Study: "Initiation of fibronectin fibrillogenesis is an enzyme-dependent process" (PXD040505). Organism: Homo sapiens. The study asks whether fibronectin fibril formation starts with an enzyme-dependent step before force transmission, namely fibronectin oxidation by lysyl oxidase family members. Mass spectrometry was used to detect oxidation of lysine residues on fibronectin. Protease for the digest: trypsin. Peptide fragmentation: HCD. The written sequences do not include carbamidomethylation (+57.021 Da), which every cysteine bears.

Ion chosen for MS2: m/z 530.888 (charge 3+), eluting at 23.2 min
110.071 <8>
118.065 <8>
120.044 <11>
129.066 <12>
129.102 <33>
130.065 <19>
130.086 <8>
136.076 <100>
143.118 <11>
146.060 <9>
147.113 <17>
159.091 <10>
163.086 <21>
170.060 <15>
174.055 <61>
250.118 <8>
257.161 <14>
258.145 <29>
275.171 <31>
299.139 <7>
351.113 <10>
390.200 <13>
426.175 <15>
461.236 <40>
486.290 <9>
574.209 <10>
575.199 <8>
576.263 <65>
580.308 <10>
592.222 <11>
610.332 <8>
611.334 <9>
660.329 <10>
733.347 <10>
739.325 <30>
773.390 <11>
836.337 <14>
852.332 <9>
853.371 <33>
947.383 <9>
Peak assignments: 147.11 y1 +K, 275.17 y2 +Q, 390.20 y3 +D, 461.24 y4 +A, 576.26 y5 +D, 739.33 y6 +Y, 853.37 y7 +N, 351.11 b2 +W(+3.99)C, 852.33 b7, 129.10 y1-H2O, 130.09 y1-NH3, 257.16 y2-H2O, 258.15 y2-NH3, 836.34 y7-NH3, 592.22 b5-H2O, 163.09 a1, 136.08 imm Y, 159.09 imm W
Possible sequences:
1. W(+3.99)CGTTQNYDADQK [90%]
Modifications: oxidation to kynurenine on W1
Molecular formula: C65H95N19O26S
Calculated mass: 1589.6416 Da
Cleavages seen: 8 of 12
Source protein: Fibronectin (FN1, P02751)
Species: Homo sapiens
Precursor neutral mass: 1589.642 Da